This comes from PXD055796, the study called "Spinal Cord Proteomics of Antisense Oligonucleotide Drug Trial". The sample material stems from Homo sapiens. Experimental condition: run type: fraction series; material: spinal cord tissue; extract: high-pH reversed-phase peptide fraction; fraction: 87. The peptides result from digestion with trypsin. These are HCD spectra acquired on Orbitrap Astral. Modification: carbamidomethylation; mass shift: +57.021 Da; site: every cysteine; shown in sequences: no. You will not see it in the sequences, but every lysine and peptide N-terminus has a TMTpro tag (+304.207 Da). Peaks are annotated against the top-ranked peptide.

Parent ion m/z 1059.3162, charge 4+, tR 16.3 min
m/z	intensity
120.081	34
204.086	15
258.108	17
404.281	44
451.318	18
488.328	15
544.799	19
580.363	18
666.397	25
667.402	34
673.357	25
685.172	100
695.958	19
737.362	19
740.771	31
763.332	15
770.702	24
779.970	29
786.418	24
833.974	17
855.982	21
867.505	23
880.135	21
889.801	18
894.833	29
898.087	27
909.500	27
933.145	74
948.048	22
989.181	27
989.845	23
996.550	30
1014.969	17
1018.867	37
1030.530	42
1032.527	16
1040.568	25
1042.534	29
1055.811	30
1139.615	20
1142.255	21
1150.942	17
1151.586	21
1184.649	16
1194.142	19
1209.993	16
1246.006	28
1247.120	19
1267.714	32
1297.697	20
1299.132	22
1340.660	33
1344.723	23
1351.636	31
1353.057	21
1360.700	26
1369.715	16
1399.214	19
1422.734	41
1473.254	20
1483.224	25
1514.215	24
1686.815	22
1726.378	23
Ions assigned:
y1 +K 451.32
y2 +E 580.36
y3 +S 667.40
y5 +TV 867.51
y6 +E 996.55
y9 +SAL 1267.71
b1 +V 404.28
b6 909.50
b8 +MV 1139.62
b19++ 1399.21
b19+++ 933.15
b21+++ +VA 989.85
b22+++ +S 1018.87
b23+++ +A 1042.53
y18-H2O++ 1297.70
b26-NH3++ 1726.38
imm F 120.08
Top candidate: VFDSGVMVIELQSHKEEEMVASALETVSEK
Confidence in the match: fairly confident, 90%
Modifications: only the fixed ones
Molecular formula: C167[13C]21H308N38[15N]6O60S2
Precursor mass error: -0.3 ppm
Order not fixed by the main ion series: F2-V6, M7-V8, I9-M19, V20-A21, T26-V27